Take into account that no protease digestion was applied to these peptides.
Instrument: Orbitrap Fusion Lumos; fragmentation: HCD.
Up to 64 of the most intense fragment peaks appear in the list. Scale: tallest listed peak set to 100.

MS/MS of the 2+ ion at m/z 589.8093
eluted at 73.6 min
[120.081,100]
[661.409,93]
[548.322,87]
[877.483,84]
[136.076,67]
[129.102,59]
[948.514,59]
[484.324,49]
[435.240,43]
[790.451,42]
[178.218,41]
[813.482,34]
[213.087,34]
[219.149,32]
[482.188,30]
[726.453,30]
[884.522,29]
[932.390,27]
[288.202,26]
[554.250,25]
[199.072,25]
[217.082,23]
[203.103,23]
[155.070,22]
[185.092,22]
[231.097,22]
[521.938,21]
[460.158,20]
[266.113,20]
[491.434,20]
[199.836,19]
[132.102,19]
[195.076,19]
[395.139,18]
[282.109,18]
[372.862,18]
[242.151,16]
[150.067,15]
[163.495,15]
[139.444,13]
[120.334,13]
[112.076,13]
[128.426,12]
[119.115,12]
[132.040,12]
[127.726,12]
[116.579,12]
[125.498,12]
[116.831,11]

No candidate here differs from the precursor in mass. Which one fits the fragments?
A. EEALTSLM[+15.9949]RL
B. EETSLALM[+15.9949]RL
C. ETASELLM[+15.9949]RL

C. How many b and y ions does each candidate match? 4 for A, 4 for B and 9 for C.

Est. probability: 99%
Labelled peaks:
y1 132.102
y2 288.202
y3 435.240
y4 548.322
y5 661.409
y6 790.451
y7 877.483
y8 948.514
b2 231.097
y4-CH4SO 484.324
y6-CH4SO 726.453
y7-CH4SO 813.482
y8-CH4SO 884.522
b2-H2O 213.087
a2 203.103